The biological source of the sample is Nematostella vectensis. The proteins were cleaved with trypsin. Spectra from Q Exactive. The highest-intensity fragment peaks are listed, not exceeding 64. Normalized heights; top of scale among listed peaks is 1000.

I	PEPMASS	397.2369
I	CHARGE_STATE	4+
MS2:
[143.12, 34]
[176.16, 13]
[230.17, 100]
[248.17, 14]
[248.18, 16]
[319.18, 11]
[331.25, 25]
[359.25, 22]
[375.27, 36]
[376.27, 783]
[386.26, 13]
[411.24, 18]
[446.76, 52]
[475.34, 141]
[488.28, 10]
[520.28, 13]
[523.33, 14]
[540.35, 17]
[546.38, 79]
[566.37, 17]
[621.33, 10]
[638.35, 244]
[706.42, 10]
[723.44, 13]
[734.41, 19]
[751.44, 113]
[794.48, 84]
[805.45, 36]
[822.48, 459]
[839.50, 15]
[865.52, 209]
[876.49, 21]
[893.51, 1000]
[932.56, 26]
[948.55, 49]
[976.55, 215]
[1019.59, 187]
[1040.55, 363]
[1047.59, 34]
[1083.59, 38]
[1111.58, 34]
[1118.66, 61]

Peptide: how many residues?
10 amino acid residues.

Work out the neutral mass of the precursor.
Applying (m/z − 1.00728) × 4 yields 1584.918 Da.

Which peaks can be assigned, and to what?
intact tag	230.17
y1-NH3	359.25
y1	376.27
y2	475.34
b2	523.33
y3	546.38
b3-NH3	621.33
b3	638.35
a4	723.44
b4-NH3	734.41
b4	751.44
a5	794.48
b5-NH3	805.45
b5	822.48
a6	865.52
b6-NH3	876.49
b6	893.51
b7-CH4SO	976.55
b7	1040.55
b8-CH4SO	1047.59
a8	1083.59
b8	1111.58

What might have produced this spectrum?
[TMT6plex]-RHDLAAM[Oxidation]AVK[TMT6plex]
Confidence in the match: 0.99
Also possible: nothing close